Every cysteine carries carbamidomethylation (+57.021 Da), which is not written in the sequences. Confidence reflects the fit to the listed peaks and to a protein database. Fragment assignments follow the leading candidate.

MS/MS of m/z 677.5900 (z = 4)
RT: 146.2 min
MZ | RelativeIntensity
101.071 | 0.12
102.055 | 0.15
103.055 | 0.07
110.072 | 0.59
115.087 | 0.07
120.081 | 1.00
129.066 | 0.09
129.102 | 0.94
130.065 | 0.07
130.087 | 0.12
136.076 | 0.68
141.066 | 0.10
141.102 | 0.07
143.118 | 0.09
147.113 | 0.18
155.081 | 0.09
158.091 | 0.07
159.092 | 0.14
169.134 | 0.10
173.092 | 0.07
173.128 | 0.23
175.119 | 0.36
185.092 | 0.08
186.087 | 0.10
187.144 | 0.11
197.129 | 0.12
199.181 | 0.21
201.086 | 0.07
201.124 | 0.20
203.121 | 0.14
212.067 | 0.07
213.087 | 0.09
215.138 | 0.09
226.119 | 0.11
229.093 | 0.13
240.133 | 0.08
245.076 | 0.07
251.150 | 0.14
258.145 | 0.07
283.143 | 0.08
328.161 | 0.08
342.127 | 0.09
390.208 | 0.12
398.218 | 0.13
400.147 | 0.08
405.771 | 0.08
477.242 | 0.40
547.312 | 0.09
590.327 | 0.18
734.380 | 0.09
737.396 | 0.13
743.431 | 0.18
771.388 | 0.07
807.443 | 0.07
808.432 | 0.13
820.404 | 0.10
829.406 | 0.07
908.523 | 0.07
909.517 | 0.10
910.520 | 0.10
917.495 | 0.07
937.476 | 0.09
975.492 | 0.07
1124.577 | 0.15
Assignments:
mz,ion
175.119,y1
390.208,y4
477.242,y5
590.327,y6
737.396,y7
808.432,y8
937.476,y9
829.406,b15^2
158.091,y1-NH3
820.404,b15-H2O^2
186.087,int. AGG
102.055,imm(E)
120.081,imm(F)
136.076,imm(Y)
Best hit: KTEKEKFAGGDYTTTIEAFISASGR
Match confidence: 90%
Formula: C119H187N31O41; Monoisotopic mass: 2706.3501 Da; Residues the ladder does not order: K1-T15, A22-G24

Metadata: The material is from Homo sapiens. Recorded for this sample: material: primary fibroblasts; treatment: interleukin 1-beta; extract: cytoplasmic fraction; method: Q Exactive, data-dependent, label-free. Digested with trypsin. The experiment used HCD for fragmentation.